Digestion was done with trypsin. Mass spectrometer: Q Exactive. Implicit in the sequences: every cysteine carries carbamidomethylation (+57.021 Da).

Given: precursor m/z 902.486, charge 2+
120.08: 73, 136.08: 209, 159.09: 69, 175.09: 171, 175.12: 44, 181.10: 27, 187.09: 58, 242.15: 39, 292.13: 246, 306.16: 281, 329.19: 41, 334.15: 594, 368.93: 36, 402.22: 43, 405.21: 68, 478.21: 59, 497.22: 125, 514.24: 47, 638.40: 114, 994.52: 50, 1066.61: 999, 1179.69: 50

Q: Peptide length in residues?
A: 15 residues long.

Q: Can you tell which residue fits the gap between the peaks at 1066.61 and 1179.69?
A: That is a gap of 113.08, so it matches leucine or isoleucine (L/I) (residue mass 113.08).

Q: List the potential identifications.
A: FWYQIPMSLPVIGPR (prob. 0.99)

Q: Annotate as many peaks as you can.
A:
175.12  y1
329.19  y3
638.40  y6
1066.61  y10
1179.69  y11
334.15  b2
497.22  b3
306.16  a2
242.15  internal-QI
292.13  internal-YQ
405.21  internal-YQI
478.21  internal-WYQ
120.08  imm F
136.08  imm Y
159.09  imm W

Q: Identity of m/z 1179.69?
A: m/z 1179.69 represents y11, namely the last 11 residues (IPMSLPVIGPR), charge 1+.

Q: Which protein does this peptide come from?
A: Epoxide hydrolase (ephF, A0A654T910), residues 151 to 165.